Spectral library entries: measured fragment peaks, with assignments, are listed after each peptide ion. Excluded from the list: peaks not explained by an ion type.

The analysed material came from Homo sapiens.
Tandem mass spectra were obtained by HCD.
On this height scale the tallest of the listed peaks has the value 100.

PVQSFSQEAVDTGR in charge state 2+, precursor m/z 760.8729
(962.458,100) = y9
(1196.552,92) = y11
(169.133,87) = a2
(1324.609,85) = y12
(325.187,66) = b3
(1109.523,66) = y10
(333.188,64) = y3
(653.808,28) = y12-H2O(2+)
(618.316,27) = y6
(448.217,23) = y4
(197.128,21) = b2
(751.867,18) = parent-H2O(2+)
How sure: 99%

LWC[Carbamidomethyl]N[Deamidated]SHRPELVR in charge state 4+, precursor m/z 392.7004
(634.813,100) = y10(2+)
(159.092,72) = W immonium
(554.795,55) = y9(2+)
(497.280,51) = y8(2+)
(423.545,35) = y10(3+)
(613.368,32) = y5
(175.119,24) = y1
(385.237,13) = y6(2+)
(331.857,12) = y8(3+)
(453.769,11) = y7(2+)
(387.271,10) = y3
(110.072,9) = H immonium
(485.574,8) = y11(3+)
(274.185,7) = y2
(272.175,7) = a2
(445.249,6) = y7-NH3(2+)
(300.172,5) = b2
How sure: 99%